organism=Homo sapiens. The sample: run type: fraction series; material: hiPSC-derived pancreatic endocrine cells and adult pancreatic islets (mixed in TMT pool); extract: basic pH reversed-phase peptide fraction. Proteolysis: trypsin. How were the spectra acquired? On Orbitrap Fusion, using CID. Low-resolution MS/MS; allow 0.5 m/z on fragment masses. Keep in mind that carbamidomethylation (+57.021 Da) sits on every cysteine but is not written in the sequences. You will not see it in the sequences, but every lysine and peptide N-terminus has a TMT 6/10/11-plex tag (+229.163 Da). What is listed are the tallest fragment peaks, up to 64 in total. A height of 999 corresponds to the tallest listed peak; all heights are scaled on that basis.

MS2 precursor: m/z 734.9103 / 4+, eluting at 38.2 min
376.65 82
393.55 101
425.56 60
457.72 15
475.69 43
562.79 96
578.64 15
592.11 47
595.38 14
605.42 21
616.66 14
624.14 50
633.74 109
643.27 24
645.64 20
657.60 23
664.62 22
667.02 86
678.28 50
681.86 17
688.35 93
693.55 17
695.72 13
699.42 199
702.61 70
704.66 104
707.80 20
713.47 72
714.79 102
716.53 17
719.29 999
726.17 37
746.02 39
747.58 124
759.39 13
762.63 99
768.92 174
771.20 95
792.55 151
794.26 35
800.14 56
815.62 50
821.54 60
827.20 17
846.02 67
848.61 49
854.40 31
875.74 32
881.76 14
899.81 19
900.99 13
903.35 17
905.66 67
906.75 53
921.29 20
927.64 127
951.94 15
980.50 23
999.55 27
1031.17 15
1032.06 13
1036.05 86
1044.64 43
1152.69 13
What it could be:
  M(ox)KDQGPDKENSGAIEASVK 99%
Modified residues: oxidation on M1 | Elemental formula: C114[13C]16H218N28[15N]4O41S | Theoretical neutral mass: 2935.6096 Da | Mass error: +0.8 ppm | Intensity explained: 17% | Backbone bonds with an ion: 8 of 18 | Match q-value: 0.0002 | Taxon: Homo sapiens | Neutral mass: 2935.612 Da | Order not shown by the fragments: M1-D3, Q4-D7, K8-A13
Explained peaks:
376.65 82 y1
393.55 101 unassigned
425.56 60 b3²⁺
457.72 15 unassigned
475.69 43 y2
562.79 96 y3
578.64 15 unassigned
592.11 47 unassigned
595.38 14 unassigned
605.42 21 unassigned
616.66 14 unassigned
624.14 50 b7²⁺
633.74 109 y4
643.27 24 unassigned
645.64 20 unassigned
657.60 23 unassigned
664.62 22 unassigned
667.02 86 unassigned
678.28 50 unassigned
681.86 17 unassigned
688.35 93 b13³⁺
693.55 17 unassigned
695.72 13 unassigned
699.42 199 unassigned
702.61 70 unassigned
704.66 104 unassigned
707.80 20 unassigned
713.47 72 unassigned
714.79 102 unassigned
716.53 17 unassigned
719.29 999 unassigned
726.17 37 unassigned
746.02 39 unassigned
747.58 124 unassigned
759.39 13 unassigned
762.63 99 y5
768.92 174 unassigned
771.20 95 unassigned
792.55 151 unassigned
794.26 35 unassigned
800.14 56 unassigned
815.62 50 unassigned
821.54 60 unassigned
827.20 17 unassigned
846.02 67 unassigned
848.61 49 unassigned
854.40 31 unassigned
875.74 32 y6
881.76 14 unassigned
899.81 19 unassigned
900.99 13 unassigned
903.35 17 unassigned
905.66 67 unassigned
906.75 53 unassigned
921.29 20 unassigned
927.64 127 unassigned
951.94 15 unassigned
980.50 23 unassigned
999.55 27 unassigned
1031.17 15 unassigned
1032.06 13 unassigned
1036.05 86 y16-H2O²⁺
1044.64 43 unassigned
1152.69 13 unassigned